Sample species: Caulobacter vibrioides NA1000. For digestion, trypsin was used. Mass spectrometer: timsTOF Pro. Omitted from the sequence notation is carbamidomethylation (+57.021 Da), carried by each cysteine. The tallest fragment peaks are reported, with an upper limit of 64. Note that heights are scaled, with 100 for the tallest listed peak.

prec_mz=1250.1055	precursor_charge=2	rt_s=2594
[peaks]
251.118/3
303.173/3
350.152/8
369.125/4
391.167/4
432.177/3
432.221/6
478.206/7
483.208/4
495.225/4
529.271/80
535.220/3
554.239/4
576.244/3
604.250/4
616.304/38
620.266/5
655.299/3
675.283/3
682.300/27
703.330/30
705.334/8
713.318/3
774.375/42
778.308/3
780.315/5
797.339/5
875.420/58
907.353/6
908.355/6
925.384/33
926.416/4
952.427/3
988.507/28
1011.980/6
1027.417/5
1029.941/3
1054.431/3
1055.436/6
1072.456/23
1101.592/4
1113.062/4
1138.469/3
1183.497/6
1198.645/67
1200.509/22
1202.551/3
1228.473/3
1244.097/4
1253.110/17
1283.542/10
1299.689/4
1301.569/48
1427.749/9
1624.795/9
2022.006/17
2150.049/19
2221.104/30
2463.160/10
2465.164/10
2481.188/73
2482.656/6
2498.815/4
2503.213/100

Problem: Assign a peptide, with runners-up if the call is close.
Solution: MFAQGFNEFQTPILTASSPEGAR
How sure: firm

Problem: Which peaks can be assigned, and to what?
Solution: 529.271 y5, 1198.645 y12, 875.420 y9, 1301.569 b11, 774.375 y8, 616.304 y6, 925.384 b8, 2221.104 y21, 703.330 y7, 988.507 y10, 682.300 b6, 1072.456 b9, 1200.509 b10, 2150.049 y20, 2022.006 y19, 1283.542 b11-H2O, 1624.795 b14, 1427.749 y14, 350.152 b3, 478.206 b4, 908.355 b8-NH3, 432.221 y4, 1055.436 b9-NH3, 1183.497 b10-NH3, 1101.592 y11, 1299.689 y13, 251.118 a2, 1054.431 b9-H2O, 303.173 y3

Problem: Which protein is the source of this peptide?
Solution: Aspartate--tRNA(Asp/Asn) ligase (aspS, Q9A734), residues 156 to 178.

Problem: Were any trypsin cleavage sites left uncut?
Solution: None.

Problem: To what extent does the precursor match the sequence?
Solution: That is an error of +2.6 ppm, since the calculated m/z is 1250.1023.